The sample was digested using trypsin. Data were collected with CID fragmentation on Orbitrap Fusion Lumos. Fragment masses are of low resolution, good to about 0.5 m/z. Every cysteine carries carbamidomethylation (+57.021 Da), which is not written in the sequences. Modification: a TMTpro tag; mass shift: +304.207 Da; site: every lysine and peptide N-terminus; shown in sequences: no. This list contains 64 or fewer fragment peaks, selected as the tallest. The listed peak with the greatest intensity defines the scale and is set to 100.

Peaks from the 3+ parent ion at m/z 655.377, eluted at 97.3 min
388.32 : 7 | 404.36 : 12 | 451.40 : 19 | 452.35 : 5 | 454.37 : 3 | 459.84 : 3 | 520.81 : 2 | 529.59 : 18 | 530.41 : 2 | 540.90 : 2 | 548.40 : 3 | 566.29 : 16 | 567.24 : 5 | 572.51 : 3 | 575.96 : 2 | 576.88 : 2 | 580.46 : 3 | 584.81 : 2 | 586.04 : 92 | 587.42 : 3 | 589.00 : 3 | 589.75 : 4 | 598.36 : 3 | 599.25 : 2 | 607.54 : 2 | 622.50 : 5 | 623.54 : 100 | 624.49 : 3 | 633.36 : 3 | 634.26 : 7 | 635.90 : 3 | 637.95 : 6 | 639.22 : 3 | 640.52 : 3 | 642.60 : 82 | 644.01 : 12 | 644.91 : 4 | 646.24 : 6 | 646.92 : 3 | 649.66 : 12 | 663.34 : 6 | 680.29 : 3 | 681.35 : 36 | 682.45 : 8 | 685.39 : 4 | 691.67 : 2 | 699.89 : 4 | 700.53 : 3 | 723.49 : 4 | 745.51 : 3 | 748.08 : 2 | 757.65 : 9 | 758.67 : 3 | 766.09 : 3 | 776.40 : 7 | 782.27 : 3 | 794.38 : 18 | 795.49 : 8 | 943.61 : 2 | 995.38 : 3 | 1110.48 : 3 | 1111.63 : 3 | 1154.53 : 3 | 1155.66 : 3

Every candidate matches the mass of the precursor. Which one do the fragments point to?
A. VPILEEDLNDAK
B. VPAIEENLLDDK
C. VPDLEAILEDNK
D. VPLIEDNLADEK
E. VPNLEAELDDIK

B
For the b and y ions, the match counts are 2 for A, 11 for B, 4 for C, 4 for D and 4 for E.

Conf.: high, 99%
Peak assignments: 404.36 b1, 451.40 y1, 452.35 y1 isotope, 529.59 b7^2+, 566.29 y2, 567.24 y2 isotope, 575.96 y7^2+, 586.04 b8^2+, 642.60 b9^2+, 649.66 precursor-H2O^3+, 663.34 y3-H2O, 681.35 y3, 682.45 y3 isotope, 685.39 b4, 757.65 b11^2+, 776.40 y4-H2O, 794.38 y4, 795.49 y4 isotope, 943.61 b6